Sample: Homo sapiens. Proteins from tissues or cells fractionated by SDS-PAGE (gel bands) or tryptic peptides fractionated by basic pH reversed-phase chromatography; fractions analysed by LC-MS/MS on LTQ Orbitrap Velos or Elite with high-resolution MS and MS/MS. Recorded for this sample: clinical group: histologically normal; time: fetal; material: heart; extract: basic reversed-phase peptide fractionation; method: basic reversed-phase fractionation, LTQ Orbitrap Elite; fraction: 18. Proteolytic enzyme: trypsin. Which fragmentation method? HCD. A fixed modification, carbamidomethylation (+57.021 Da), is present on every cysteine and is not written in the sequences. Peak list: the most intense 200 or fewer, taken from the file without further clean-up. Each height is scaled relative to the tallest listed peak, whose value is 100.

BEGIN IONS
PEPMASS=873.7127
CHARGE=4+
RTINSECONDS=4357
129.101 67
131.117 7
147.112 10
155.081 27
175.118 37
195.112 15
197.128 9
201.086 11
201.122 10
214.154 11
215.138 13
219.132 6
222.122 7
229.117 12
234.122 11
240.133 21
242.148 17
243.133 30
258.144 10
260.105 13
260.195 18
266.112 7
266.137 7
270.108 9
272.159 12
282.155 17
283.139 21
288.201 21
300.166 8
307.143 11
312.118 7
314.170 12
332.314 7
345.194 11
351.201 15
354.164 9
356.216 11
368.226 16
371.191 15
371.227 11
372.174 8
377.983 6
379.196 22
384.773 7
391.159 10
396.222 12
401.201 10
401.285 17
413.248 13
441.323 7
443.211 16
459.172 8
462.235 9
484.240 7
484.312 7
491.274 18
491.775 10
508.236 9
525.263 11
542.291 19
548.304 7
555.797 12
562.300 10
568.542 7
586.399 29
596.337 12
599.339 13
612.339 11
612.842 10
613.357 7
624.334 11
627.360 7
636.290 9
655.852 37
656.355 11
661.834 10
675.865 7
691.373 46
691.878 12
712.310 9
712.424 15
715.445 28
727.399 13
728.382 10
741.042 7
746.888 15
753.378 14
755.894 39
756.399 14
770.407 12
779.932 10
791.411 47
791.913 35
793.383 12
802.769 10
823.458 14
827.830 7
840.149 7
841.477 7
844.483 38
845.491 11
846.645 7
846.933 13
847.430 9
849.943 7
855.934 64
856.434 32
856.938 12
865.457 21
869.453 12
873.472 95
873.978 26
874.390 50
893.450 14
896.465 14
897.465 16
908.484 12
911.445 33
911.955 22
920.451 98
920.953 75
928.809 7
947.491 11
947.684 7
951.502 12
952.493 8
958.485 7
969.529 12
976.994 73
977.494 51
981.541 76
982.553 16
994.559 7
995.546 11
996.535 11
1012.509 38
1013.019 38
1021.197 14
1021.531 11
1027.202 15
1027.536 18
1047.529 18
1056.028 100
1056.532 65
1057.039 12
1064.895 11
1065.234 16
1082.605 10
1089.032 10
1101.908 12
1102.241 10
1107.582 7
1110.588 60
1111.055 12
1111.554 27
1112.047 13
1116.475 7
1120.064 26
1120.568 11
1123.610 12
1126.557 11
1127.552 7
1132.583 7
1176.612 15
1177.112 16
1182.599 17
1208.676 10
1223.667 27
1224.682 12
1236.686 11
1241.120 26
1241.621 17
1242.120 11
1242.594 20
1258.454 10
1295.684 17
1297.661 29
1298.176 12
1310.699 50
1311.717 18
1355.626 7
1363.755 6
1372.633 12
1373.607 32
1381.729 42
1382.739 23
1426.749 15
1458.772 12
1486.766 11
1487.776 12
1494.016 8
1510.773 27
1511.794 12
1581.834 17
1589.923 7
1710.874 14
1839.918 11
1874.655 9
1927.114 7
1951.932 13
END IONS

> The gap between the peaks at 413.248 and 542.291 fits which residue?
Delta = 129.043; match: glutamate (E) (residue mass 129.043).

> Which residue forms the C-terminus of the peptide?
It is arginine (R).

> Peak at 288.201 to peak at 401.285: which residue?
The step is 113.084; leucine or isoleucine (L/I) has residue mass 113.084 and matches it.

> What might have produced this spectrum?
(carb)-KQLEVEKLELQSALEEAEASLEHEEGKILR [99%]

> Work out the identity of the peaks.
175.118: y1 | 201.086: EA internal | 201.122: SL internal | 214.154: QL-CO internal | 215.138: LE-CO internal | 229.117: EV internal | 240.133: EK-H2O internal | 242.148: QL internal | 243.133: LE internal | 258.144: EK internal | 272.159: SAL internal | 282.155: b2-H2O | 283.139: b2-NH3 | 288.201: y2 | 300.166: b2 | 314.170: ALE internal | 354.164: LEE-H2O internal | 356.216: LEL internal | 371.191: QLE internal | 371.227: EKL internal | 372.174: LEE internal | 396.222: b3-NH3 | 401.201: SALE internal | 401.285: y3 | 413.248: b3 | 443.211: ALEE internal | 459.172: EEAE internal | 484.312: KLEL internal | 491.274: y8^2 | 491.775: y8^2 13C | 525.263: b4-NH3 | 542.291: b4 | 555.797: y9^2 | 562.300: b9-NH3^2 | 586.399: y5 | 612.339: y10^2 | 612.842: y10^2 13C | 624.334: b5-NH3 | 627.360: b10^2 | 655.852: y11^2 | 656.355: y11^2 13C | 691.373: y12^2 | 691.878: y12^2 13C | 715.445: y6 | 746.888: y13-H2O^2 | 753.378: b6-NH3 | 755.894: y13^2 | 756.399: y13^2 13C | 770.407: b6 | 791.411: y14^2 | 791.913: y14^2 13C | 844.483: y7 | 845.491: y7 13C | 846.933: y15-H2O^2 | 847.430: y15-H2O^2 13C | 855.934: y15^2 | 856.434: y15^2 13C | 856.938: y15^2 13C2 | 869.453: prec-NH3^4 | 911.445: y16-H2O^2 | 911.955: y16-H2O^2 13C | 920.451: y16^2 | 920.953: y16^2 13C | 947.491: b16-NH3^2 | 976.994: y17^2 | 977.494: y17^2 13C | 981.541: y8 | 982.553: y8 13C | 994.559: b8-NH3 | 1012.509: y18^2 | 1013.019: y18^2 13C | 1027.202: y27^3 | 1027.536: y27^3 13C | 1047.529: b18-NH3^2 | 1056.028: b18^2 | 1056.532: b18^2 13C | 1057.039: b18^2 13C2 | 1064.895: y28^3 | 1065.234: y28^3 13C | 1107.582: y29^3 | 1110.588: y9 | 1111.055: y20-H2O^2 | 1111.554: y20-NH3^2 | 1112.047: y20-NH3^2 13C | 1120.064: y20^2 | 1120.568: y20^2 13C | 1126.557: b20-NH3^2 | 1176.612: y21^2 | 1177.112: y21^2 13C | 1182.599: b21-H2O^2 | 1223.667: y10 | 1236.686: b10-NH3 | 1241.120: y22^2 | 1241.621: y22^2 13C | 1242.120: y22^2 13C2 | 1297.661: y23^2 | 1310.699: y11 | 1363.755: b11-H2O | 1381.729: y12 | 1382.739: y12 13C | 1510.773: y13 | 1581.834: y14 | 1710.874: y15 | 1839.918: y16

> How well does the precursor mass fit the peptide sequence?
Compared with the calculated m/z (873.7112), the error amounts to +1.8 ppm.

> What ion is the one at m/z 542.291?
The m/z 542.291 peak is b4, meaning the first 4 residues (KQLE), charge 1+.

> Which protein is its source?
Myosin-6 (MYH6, P13533), residues 1533 to 1562.